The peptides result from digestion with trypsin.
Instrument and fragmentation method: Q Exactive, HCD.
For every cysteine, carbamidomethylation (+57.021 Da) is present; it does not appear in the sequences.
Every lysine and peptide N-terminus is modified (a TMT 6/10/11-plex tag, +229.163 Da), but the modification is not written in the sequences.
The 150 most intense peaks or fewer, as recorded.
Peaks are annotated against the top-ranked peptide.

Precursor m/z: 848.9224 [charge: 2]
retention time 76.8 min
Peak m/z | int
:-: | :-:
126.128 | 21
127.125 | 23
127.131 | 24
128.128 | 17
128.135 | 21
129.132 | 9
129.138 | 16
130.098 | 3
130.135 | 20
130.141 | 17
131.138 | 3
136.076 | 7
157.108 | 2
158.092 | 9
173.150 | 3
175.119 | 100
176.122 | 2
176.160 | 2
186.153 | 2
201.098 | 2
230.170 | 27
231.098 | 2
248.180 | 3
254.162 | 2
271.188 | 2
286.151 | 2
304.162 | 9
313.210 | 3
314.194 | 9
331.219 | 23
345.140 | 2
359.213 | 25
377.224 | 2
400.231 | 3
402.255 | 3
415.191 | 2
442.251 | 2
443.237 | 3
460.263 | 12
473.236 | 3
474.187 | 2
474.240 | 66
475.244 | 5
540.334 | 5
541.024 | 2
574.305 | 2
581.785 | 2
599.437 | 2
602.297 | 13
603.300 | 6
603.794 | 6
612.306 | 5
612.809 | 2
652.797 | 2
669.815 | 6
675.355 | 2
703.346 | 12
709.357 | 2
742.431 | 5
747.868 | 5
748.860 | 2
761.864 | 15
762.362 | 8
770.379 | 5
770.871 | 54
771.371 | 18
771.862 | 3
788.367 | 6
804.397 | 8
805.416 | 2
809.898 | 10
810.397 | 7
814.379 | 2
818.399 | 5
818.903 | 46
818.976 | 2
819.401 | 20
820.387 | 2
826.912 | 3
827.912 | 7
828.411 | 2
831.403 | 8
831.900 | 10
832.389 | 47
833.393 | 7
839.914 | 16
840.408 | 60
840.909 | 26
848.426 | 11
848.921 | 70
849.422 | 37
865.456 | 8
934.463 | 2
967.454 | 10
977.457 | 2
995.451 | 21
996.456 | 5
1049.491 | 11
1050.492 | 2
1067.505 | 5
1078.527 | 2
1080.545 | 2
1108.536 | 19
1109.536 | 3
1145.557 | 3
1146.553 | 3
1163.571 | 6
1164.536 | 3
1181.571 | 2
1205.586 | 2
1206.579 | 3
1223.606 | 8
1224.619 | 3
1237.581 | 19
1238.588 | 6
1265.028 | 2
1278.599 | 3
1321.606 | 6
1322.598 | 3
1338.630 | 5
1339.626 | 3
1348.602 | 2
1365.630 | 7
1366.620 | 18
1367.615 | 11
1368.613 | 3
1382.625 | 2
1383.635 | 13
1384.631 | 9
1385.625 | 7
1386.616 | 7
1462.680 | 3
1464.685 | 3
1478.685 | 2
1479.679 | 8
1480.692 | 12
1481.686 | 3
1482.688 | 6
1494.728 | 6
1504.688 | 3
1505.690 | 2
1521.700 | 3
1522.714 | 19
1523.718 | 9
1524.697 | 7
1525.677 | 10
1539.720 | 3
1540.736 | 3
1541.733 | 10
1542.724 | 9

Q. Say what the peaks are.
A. 126.128 -> reporter; 127.125 -> reporter; 127.131 -> reporter; 128.128 -> reporter; 128.135 -> reporter; 129.132 -> reporter; 129.138 -> reporter; 130.135 -> reporter; 130.141 -> reporter; 131.138 -> reporter; 136.076 -> imm(Y); 157.108 -> y1-18; 158.092 -> y1-17; 175.119 -> y1; 176.122 -> y1 isotope; 230.170 -> whole tag; 231.098 -> internal-TE; 286.151 -> internal-ER; 313.210 -> y2-18; 314.194 -> y2-17; 331.219 -> y2; 345.140 -> internal-DQT; 359.213 -> b1; 415.191 -> internal-EER; 442.251 -> y3-18; 443.237 -> y3-17; 460.263 -> y3; 474.240 -> b2; 475.244 -> b2 isotope; 574.305 -> a3; 602.297 -> b3; 603.300 -> b3 isotope; 603.794 -> y9-17^2+; 612.306 -> y9^2+; 612.809 -> y9^2+ isotope; 669.815 -> y10^2+; 675.355 -> a4; 703.346 -> b4; 761.864 -> b10^2+; 762.362 -> b10^2+ isotope; 804.397 -> a5; 814.379 -> b5-18; 832.389 -> b5; 833.393 -> b5 isotope; 839.914 -> p-18^2+; 840.408 -> p-17^2+; 840.909 -> p-17^2+ isotope; 848.921 -> p^2+; 849.422 -> p^2+ isotope; 865.456 -> y6; 967.454 -> a6; 995.451 -> b6; 996.456 -> b6 isotope; 1080.545 -> a7; 1108.536 -> b7; 1109.536 -> b7 isotope; 1205.586 -> y9-18; 1206.579 -> y9-17; 1223.606 -> y9; 1224.619 -> y9 isotope; 1237.581 -> b8; 1238.588 -> b8 isotope; 1321.606 -> y10-17; 1322.598 -> y10-17 isotope; 1338.630 -> y10; 1339.626 -> y10 isotope; 1348.602 -> b9-18; 1366.620 -> b9; 1367.615 -> b9 isotope; 1368.613 -> b9 2nd isotope; 1494.728 -> a10; 1522.714 -> b10; 1523.718 -> b10 isotope

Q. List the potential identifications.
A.
  EDQTEYLEERR (secure)

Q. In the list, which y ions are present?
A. y1, y2, y3, y6, y9 and y10.

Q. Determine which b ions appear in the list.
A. b1, b2, b3, b4, b5, b6, b7, b8, b9 and b10.

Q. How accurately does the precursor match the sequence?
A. Compared with the calculated m/z (848.9206), the error amounts to +2.1 ppm.